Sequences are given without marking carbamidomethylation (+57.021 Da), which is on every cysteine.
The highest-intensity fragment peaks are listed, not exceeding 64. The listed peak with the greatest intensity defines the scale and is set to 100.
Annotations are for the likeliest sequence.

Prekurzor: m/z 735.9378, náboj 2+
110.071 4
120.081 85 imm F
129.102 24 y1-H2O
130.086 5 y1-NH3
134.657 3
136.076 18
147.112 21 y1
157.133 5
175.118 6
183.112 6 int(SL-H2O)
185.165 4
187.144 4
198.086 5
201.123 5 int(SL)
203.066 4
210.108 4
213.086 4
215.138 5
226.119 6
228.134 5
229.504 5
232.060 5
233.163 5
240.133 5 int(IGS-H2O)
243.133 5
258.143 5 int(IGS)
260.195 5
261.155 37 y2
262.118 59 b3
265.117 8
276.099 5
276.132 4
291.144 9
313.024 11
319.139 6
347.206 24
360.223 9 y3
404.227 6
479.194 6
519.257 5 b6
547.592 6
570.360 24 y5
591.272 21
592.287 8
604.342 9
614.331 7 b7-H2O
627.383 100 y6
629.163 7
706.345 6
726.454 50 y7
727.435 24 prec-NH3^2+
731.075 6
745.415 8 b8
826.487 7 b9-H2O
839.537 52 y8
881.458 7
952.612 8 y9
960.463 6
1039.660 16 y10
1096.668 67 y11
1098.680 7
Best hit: GGFIGSLLVGPLVNK
Confidence in the match: 99%
Modifications: none
Backbone bonds with an ion: 11 of 14
Protein: Solute carrier family 2, facilitated glucose transporter member 5 (SLC2A5, P22732)
Neutral mass: 1469.861 Da
Order not shown by the fragments: G1-F3, P11-L12

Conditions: Species sampled: Homo sapiens. Fragmentation type: HCD.